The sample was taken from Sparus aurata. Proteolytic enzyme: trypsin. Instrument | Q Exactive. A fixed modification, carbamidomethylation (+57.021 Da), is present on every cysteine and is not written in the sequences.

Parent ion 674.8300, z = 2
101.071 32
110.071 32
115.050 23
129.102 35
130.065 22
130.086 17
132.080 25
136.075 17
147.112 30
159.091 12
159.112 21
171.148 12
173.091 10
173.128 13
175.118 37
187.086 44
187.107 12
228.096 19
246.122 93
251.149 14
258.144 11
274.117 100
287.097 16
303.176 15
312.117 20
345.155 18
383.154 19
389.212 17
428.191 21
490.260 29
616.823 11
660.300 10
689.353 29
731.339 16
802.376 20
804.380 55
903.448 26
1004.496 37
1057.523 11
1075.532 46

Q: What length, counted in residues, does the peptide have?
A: Number of residues: 12.

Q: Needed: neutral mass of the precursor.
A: A neutral mass of 1347.645 Da follows from (m/z − 1.00728) × 2.

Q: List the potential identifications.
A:
#1 SWATVDAQTNQK (99%)

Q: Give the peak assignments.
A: 101.071: Q immonium | 129.102: y_1-H2O | 130.086: y_1-NH3 | 147.112: y_1 | 159.091: W immonium | 173.091: internal AT | 246.122: a_2 | 258.144: y_2-NH3 | 274.117: b_2 | 345.155: b_3 | 389.212: y_3 | 428.191: b_4-H2O | 490.260: y_4 | 660.300: b_6 | 689.353: y_6 | 731.339: b_7 | 804.380: y_7 | 903.448: y_8 | 1004.496: y_9 | 1057.523: y_10-H2O | 1075.532: y_10

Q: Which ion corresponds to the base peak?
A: The signal at m/z 274.117 corresponds to b_2, namely the first 2 residues (SW), charge 1+.

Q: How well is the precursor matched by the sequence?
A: Referenced to the computed m/z of 674.8282, the error is +2.6 ppm.